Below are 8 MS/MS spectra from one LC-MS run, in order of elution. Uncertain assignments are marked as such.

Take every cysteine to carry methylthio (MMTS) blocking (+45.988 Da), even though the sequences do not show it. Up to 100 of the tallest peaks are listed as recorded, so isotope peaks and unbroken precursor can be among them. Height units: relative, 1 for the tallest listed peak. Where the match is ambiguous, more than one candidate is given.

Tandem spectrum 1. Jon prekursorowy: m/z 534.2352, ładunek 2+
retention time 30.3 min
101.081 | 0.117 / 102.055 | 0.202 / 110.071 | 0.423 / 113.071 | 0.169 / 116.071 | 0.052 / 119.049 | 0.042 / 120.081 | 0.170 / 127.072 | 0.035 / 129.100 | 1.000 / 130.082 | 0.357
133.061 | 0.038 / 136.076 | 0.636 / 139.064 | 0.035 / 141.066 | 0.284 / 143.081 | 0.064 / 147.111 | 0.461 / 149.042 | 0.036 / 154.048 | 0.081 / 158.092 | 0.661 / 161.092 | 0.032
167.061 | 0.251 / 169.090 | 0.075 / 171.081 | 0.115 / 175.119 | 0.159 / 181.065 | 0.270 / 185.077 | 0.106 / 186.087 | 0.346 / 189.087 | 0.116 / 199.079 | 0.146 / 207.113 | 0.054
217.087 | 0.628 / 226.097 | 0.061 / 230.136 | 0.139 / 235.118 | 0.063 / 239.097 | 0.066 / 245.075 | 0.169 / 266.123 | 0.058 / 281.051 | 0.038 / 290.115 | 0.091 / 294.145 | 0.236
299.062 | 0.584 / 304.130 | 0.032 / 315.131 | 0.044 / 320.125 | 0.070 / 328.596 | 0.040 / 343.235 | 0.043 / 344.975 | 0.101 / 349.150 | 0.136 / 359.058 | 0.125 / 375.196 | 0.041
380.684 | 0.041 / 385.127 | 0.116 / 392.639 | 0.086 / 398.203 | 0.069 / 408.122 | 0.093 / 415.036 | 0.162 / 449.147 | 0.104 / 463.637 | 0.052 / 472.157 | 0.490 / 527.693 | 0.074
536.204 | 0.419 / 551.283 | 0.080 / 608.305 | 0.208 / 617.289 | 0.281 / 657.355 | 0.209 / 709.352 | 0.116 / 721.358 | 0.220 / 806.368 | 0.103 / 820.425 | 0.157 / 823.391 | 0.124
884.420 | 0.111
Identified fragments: 147.111 -> y1 +K, 551.283 -> y5, 608.305 -> y6 +G, 709.352 -> y7 +T, 823.391 -> y8 +N, 245.075 -> b2 +DE, 129.100 -> y1-18, 806.368 -> y8-17, 102.055 -> immonium E, 120.081 -> immonium F
Match: DENTGFDAAK (85%); or something else (15%)
Modified residues: none; Intensity explained: 21%; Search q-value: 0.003; Measured neutral mass: 1066.456 Da

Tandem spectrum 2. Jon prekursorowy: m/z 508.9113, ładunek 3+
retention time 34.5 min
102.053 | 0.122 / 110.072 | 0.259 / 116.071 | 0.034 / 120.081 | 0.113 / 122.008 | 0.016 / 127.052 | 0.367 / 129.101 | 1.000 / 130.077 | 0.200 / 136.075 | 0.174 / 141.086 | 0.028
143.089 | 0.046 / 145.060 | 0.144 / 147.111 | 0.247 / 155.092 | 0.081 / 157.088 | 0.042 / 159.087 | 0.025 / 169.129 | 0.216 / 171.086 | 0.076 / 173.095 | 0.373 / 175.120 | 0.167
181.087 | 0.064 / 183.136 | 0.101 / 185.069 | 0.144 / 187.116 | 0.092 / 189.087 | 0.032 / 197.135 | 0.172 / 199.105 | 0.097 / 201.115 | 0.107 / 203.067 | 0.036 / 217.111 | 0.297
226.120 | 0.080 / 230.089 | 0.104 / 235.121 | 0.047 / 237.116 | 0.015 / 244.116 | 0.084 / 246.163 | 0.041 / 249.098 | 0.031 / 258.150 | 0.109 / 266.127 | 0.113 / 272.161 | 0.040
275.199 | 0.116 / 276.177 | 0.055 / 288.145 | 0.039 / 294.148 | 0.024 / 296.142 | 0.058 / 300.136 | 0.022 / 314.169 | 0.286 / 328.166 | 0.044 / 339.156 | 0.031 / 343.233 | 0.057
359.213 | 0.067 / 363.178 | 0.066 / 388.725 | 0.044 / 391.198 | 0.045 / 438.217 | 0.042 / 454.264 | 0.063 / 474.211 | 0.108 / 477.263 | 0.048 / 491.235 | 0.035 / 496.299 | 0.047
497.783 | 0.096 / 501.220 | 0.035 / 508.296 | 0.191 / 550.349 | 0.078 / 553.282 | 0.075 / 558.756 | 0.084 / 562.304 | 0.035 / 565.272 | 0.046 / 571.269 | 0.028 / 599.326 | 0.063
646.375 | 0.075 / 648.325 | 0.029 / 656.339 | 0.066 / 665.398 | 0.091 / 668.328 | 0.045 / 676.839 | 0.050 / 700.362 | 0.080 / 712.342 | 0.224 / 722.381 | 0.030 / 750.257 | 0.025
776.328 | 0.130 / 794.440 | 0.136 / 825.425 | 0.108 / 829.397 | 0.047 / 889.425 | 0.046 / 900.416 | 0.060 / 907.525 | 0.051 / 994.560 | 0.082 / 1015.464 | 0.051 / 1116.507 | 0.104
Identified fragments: 147.111 -> y1 +K, 665.398 -> y5, 794.440 -> y6 +E, 907.525 -> y7 +L, 454.264 -> y7(2+), 994.560 -> y8 +S, 497.783 -> y8(2+), 562.304 -> y9(2+) +E, 676.839 -> y11(2+) +DN, 129.101 -> y1-18, 668.328 -> y11-17(2+), 145.060 -> a2, 120.081 -> immonium F
Match: GDDNESLEDFKKK (90%)
Modified residues: none; Intensity explained: 24%; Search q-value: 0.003; Measured neutral mass: 1523.712 Da

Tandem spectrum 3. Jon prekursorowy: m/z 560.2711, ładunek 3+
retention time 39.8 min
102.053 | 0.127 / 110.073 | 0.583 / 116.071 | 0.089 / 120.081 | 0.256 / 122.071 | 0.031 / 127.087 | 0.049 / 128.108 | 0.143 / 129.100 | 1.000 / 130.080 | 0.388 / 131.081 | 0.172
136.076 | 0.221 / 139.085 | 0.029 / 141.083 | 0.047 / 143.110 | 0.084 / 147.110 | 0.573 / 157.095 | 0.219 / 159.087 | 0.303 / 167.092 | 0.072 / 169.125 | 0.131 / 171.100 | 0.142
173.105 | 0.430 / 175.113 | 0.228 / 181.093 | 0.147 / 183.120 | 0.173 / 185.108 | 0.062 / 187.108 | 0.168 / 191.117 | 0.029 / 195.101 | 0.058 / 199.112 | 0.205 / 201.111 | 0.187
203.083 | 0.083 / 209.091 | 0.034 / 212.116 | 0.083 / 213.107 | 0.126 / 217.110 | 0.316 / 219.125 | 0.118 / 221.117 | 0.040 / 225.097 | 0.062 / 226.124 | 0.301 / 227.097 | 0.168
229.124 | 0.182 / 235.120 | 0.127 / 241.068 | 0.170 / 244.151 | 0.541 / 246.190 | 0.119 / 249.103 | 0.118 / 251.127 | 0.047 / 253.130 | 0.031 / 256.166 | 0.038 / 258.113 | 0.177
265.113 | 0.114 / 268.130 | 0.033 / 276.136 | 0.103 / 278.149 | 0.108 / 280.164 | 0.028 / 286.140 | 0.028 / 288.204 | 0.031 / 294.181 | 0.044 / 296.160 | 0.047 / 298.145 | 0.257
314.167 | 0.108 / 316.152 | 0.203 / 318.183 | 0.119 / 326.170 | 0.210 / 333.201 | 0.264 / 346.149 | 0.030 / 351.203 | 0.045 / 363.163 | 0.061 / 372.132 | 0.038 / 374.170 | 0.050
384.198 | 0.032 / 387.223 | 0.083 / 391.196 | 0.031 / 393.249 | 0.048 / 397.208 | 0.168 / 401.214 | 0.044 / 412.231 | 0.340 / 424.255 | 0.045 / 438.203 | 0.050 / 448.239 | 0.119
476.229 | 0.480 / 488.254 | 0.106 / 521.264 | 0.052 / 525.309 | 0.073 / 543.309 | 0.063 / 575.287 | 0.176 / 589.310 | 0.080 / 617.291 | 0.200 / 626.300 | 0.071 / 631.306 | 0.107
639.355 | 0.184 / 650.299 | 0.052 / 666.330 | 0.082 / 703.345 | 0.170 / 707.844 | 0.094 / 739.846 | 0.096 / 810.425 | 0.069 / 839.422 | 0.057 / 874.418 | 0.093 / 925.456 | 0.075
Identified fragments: 147.110 -> y1 +K, 391.196 -> y3 +M[+15.9949]P, 488.254 -> y4 +P, 575.287 -> y5 +S, 874.418 -> y8 +GLE, 666.330 -> y12(2+), 739.846 -> y13(2+) +M[+15.9949], 374.170 -> y3-17, 424.255 -> y4-64, 925.456 -> y9-64, 707.844 -> y13-64(2+)
Match: VTM[+15.9949]VDKDGLESPM[+15.9949]PK (30%); or something else (70%)
Measured neutral mass: 1677.791 Da

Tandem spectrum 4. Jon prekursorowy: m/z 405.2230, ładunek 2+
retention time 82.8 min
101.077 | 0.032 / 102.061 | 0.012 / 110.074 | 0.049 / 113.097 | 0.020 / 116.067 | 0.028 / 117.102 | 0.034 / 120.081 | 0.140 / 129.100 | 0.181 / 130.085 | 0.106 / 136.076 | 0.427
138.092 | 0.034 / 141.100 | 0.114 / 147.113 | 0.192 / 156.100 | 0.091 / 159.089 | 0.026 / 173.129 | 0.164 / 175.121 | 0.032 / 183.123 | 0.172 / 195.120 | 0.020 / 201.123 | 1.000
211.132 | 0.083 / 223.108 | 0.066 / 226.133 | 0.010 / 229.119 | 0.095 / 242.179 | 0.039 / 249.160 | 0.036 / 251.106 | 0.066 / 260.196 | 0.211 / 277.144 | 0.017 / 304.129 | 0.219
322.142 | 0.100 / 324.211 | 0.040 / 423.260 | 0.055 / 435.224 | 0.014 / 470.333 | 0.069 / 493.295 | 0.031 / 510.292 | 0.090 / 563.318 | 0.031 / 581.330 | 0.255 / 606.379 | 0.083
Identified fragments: 147.113 -> y1 +K, 260.196 -> y2 +L, 423.260 -> y3 +Y, 510.292 -> y4 +S, 581.330 -> y5 +A, 229.119 -> b2 +DL, 130.085 -> y1-17, 563.318 -> y5-18, 201.123 -> a2, 304.129 -> int(ASY-18), 322.142 -> int(ASY), 435.224 -> int(LASY), 136.076 -> immonium Y
Match: DLASYLK (90%)
Modified residues: none; Intensity explained: 62%; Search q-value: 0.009; Measured neutral mass: 808.431 Da

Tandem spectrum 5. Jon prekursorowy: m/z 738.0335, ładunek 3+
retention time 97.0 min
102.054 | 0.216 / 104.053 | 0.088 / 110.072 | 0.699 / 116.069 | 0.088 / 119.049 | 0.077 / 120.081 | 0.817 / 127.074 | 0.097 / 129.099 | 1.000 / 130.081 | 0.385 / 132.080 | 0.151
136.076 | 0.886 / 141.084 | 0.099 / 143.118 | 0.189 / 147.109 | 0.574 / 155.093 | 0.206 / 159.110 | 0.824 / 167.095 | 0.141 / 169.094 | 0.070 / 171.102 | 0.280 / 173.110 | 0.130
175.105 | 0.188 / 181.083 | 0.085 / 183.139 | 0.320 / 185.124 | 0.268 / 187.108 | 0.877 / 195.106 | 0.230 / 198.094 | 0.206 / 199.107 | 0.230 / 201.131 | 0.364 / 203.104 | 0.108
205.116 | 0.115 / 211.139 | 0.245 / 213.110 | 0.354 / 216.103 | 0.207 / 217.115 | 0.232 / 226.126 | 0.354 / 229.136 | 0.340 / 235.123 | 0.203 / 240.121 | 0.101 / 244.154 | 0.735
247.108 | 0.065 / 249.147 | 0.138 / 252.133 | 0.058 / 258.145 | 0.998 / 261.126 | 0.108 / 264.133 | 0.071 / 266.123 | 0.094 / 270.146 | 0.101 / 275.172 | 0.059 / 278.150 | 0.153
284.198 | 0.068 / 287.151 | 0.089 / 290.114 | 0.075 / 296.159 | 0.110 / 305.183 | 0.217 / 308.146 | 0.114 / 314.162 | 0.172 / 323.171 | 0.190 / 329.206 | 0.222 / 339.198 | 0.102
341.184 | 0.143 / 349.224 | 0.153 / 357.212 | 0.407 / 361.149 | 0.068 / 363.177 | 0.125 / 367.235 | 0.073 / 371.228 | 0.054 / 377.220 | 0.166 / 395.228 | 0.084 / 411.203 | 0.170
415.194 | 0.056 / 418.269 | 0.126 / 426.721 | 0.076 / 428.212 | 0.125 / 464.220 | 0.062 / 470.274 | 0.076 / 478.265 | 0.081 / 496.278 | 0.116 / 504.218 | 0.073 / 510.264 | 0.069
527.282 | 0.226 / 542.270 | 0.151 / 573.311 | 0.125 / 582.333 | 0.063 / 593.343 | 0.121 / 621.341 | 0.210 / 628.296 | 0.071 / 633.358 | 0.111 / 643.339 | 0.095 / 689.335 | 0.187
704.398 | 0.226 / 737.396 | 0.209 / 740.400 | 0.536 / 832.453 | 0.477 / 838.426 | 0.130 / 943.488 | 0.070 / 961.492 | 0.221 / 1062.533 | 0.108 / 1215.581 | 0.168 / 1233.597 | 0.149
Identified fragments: 305.183 -> y3 +ASK, 418.269 -> y4 +I, 704.398 -> y7 +ANT, 832.453 -> y9 +GA, 961.492 -> y10 +E, 1062.533 -> y11 +T, 1233.597 -> y13 +GN, 187.108 -> b2 +SV, 258.145 -> b3 +A, 357.212 -> b4 +V, 633.358 -> b6 +IY, 217.115 -> y2-17, 943.488 -> y10-18, 1215.581 -> y13-18, 169.094 -> b2-18, 339.198 -> b4-18, 159.110 -> a2, 284.198 -> int(AVI), 102.054 -> immonium E, 104.053 -> immonium M, 136.076 -> immonium Y
Match: SVAVIYGSAMGNTEGAANTIASK (99%)
Modified residues: none; Intensity explained: 30%; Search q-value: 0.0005; Measured neutral mass: 2211.079 Da

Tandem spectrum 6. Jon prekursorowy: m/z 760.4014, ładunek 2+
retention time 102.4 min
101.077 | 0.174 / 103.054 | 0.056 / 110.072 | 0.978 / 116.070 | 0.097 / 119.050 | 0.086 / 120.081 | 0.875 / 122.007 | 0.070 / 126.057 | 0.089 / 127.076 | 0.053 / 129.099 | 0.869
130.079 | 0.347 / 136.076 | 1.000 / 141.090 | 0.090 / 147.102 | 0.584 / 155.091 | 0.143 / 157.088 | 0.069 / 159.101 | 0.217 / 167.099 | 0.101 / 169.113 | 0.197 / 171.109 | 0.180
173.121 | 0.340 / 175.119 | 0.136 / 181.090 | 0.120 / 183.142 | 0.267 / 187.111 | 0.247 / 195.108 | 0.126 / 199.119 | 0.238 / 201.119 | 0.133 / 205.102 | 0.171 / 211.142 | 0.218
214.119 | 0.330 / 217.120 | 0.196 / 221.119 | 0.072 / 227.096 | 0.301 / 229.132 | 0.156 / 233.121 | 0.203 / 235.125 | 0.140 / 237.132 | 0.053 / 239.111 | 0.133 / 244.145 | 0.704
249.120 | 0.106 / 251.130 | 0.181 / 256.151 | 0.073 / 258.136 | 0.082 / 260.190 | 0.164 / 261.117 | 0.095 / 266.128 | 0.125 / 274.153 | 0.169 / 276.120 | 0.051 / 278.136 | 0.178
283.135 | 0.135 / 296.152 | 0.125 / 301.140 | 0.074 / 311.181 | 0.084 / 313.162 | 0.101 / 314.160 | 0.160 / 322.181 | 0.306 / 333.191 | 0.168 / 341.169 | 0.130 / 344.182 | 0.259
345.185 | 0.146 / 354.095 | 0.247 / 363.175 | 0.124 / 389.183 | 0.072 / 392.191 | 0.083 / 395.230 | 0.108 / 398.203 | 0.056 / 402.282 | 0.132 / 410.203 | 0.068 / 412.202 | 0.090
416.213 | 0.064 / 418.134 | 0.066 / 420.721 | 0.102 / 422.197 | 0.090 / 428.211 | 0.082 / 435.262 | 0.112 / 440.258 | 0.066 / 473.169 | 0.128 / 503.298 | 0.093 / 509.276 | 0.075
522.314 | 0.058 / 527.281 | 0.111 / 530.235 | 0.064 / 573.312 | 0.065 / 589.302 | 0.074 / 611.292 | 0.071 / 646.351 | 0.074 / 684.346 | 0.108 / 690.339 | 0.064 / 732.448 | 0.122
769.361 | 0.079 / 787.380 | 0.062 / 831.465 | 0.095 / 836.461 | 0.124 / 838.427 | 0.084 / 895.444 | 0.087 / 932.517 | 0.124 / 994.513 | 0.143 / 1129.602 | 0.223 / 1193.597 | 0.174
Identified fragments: 333.191 -> y2 +WK, 503.298 -> y4 +GI, 831.465 -> y8, 932.517 -> y9 +T, 1193.597 -> y12 +GGM[+15.9949], 214.119 -> b3 +GGV, 1129.602 -> y12-64
Match: GGVIGGM[+15.9949]TAGSLGIWK (70%); or something else (30%)
Measured neutral mass: 1518.788 Da

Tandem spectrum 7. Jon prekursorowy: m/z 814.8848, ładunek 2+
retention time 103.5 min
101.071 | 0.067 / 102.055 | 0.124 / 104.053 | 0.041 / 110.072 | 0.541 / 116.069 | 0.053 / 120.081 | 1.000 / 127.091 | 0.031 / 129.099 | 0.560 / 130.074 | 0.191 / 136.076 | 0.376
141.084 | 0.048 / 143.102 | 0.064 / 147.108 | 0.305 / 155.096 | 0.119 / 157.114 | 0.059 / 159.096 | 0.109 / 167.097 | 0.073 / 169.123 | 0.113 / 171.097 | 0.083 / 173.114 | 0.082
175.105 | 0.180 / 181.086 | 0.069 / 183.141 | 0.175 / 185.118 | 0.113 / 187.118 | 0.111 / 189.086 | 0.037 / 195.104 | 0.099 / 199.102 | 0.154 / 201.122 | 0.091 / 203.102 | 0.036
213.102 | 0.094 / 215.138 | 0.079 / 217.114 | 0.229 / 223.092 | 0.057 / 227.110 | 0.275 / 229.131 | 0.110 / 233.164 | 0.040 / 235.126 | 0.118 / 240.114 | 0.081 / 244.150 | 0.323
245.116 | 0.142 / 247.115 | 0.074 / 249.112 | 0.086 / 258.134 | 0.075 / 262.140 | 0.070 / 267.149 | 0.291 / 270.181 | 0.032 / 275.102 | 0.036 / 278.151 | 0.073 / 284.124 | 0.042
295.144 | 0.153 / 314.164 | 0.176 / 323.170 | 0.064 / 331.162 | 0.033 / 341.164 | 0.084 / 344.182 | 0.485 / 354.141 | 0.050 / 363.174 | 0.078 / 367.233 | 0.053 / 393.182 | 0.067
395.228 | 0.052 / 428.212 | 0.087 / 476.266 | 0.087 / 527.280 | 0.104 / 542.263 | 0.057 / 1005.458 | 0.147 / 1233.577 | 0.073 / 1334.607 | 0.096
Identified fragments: 262.140 -> y2 +DK, 393.182 -> y3 +M, 1005.458 -> y8, 1233.577 -> y10 +DI, 1334.607 -> y11 +T, 295.144 -> b2 +FF, 245.116 -> y2-17, 267.149 -> a2, 101.071 -> immonium Q, 102.055 -> immonium E, 104.053 -> immonium M, 120.081 -> immonium F
Match: FFTDIEQQNLMDK (40%); or something else (60%)
Measured neutral mass: 1627.755 Da

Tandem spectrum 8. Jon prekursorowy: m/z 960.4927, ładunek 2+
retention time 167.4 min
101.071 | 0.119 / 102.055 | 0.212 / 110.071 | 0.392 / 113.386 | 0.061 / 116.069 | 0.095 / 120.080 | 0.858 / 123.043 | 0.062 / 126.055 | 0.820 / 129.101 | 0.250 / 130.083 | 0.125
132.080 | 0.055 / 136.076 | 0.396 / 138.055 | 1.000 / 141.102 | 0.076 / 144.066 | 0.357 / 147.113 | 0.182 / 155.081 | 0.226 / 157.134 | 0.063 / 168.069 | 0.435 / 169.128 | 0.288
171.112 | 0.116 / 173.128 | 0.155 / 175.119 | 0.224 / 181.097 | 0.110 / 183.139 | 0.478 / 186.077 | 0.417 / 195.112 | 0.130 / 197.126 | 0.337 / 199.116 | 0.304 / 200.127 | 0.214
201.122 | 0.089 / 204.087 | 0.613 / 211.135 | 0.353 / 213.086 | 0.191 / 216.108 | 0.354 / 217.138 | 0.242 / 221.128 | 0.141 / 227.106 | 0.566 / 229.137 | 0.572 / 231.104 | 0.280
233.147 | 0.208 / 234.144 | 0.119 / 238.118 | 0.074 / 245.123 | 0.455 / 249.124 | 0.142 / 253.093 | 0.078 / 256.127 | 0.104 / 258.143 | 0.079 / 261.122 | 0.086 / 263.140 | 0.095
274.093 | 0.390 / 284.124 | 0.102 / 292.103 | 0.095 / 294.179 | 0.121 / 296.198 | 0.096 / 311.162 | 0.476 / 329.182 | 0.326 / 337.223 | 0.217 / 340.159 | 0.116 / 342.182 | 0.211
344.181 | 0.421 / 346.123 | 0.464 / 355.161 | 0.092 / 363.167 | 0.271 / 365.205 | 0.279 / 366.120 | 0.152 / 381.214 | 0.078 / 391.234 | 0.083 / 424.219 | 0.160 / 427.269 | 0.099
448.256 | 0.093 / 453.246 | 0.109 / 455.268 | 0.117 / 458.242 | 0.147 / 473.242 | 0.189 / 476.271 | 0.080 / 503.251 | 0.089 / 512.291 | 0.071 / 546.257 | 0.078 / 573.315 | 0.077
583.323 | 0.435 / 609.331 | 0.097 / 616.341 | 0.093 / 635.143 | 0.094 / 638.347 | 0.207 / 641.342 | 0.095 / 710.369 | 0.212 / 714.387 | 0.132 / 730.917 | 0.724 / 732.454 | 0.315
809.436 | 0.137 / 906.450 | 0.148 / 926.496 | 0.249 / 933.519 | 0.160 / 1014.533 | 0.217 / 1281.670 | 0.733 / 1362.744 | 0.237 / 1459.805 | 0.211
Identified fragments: 147.113 -> y1 +K, 234.144 -> y2 +S, 476.271 -> y4 +EL, 710.369 -> y6 +SF, 809.436 -> y7 +V, 1281.670 -> y11, 641.342 -> y11(2+), 329.182 -> b3 +INT, 129.101 -> y1-18, 458.242 -> b4-18, 102.055 -> immonium E, 120.080 -> immonium F, 136.076 -> immonium Y
Match: INTFYPFVEVSFELSK (80%); or something else (20%)
Measured neutral mass: 1918.971 Da

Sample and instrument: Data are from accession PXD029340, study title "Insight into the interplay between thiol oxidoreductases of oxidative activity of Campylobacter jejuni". The analysed material came from Campylobacter jejuni subsp. jejuni 81116. The study characterises the oxidative Dsb disulfide-bond system of Campylobacter jejuni, combining structural and biochemical work on two monomeric DsbA proteins. Comparative proteomics of periplasmic extracts compared wild-type cells with a double mutant lacking DsbA1 and C8J_1298, with three biological replicates each, to identify Dsb substrates. Experimental condition: strain: 81116; genome: CP000814; material: cells; extract: periplasmic proteins (osmotic shock, TCA precipitation); medium: BHI with 5% fetal bovine serum; time: 16-18 h; setting: microaerobic, 37 °C. The sample was digested using trypsin. Spectrometer: Q Exactive.